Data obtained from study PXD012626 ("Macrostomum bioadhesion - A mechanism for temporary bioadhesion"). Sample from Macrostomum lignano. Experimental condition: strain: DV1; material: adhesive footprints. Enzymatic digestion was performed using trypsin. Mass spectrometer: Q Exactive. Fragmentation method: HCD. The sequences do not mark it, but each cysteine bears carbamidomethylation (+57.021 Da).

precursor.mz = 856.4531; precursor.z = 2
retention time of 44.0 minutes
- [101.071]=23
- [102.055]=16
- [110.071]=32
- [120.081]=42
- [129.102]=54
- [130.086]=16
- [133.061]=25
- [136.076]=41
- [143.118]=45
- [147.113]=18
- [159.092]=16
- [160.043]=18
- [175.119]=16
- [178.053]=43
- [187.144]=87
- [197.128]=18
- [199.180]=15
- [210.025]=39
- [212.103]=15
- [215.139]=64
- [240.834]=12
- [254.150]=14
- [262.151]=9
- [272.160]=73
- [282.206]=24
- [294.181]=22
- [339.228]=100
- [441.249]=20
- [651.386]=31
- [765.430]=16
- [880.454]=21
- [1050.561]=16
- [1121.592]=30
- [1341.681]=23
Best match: TLGVGYAAVDNPIFFK
Est. probability: 0.99
Formula: C82H122N18O22; Calculated monoisotopic mass: 1710.8981 Da; Intensity explained: 59%; Observed mass: 1710.892 Da; Order not fixed by the main ion series: T1-L2, G5-Y6, A8-V9, P12-I13
Labelled peaks: 187.144 [a(2)], 272.160 [b(3)], 215.139 [b(2)], 129.102 [y(1)-18], 120.081 [immonium F], 136.076 [immonium Y], 651.386 [y(5)], 1121.592 [y(10)], 1341.681 [y(12)], 294.181 [y(2)], 880.454 [y(7)], 441.249 [y(3)], 147.113 [y(1)], 197.128 [b(2)-18], 130.086 [y(1)-17], 765.430 [y(6)], 1050.561 [y(9)], 212.103 [internal-NP], 254.150 [b(3)-18]